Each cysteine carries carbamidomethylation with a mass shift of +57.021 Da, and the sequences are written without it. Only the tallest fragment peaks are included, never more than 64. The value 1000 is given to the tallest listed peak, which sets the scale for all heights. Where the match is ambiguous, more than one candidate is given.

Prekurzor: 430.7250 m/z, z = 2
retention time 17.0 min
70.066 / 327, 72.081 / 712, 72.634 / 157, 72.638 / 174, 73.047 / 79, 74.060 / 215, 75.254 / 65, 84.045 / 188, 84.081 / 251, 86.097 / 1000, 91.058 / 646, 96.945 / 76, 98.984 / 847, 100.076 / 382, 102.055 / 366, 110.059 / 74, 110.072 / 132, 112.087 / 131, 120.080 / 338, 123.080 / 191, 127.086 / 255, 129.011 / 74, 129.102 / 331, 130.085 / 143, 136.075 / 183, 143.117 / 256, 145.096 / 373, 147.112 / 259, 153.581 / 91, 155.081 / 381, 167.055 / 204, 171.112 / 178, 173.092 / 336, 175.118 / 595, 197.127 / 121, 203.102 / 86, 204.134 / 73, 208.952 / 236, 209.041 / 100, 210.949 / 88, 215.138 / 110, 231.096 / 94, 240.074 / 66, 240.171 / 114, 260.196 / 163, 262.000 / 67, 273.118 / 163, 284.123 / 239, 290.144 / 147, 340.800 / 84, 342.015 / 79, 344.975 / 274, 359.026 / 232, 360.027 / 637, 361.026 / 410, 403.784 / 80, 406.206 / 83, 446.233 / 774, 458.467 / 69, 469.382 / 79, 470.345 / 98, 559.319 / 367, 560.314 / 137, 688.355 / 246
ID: ATELGVDR
Estimated probability: 99%
Modified residues: none
Monoisotopic mass: 859.4399 Da
Error: -5.2 ppm
Share of listed intensity explained: 40%
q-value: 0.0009
Source protein: Ribosomal RNA small subunit methyltransferase E (NITMOv2_2478, A0A0K2GD58)
Location: 96-103
Taxon: Nitrospira moscoviensis
Observed mass: 859.435 Da
Residues whose order the peaks leave open: A1-T2, G5-V6
Assigned peaks: immonium L/I = 86.10 | y4+ = 446.23 | immonium V = 72.08 | y1+ = 175.12 | b2-H2O+ = 155.08 | a2+ = 145.10 | y5+ = 559.32 | immonium E = 102.06 | b2+ = 173.09 | y6+ = 688.36 | b3-H2O+ = 284.12 | immonium T = 74.06 | immonium E-H2O = 84.05 | y2-NH3+ = 273.12 | y2+ = 290.14 | immonium R-NH3 = 112.09

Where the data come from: In terms of species, the sample is from Nitrospira moscoviensis. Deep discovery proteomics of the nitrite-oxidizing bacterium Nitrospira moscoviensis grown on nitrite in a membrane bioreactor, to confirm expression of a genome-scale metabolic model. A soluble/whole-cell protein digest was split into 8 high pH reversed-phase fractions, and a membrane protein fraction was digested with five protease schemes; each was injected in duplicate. The sample: run type: fraction series; strain: M-1; genome: NZ_CP011801.1; material: cells; medium: NOB mineral salts medium with nitrite; setting: membrane bioreactor, steady state; extract: soluble protein fraction, high pH reversed-phase fractionated; fraction: high pH fraction 8. Enzyme used for proteolysis: trypsin. Acquired on Q Exactive.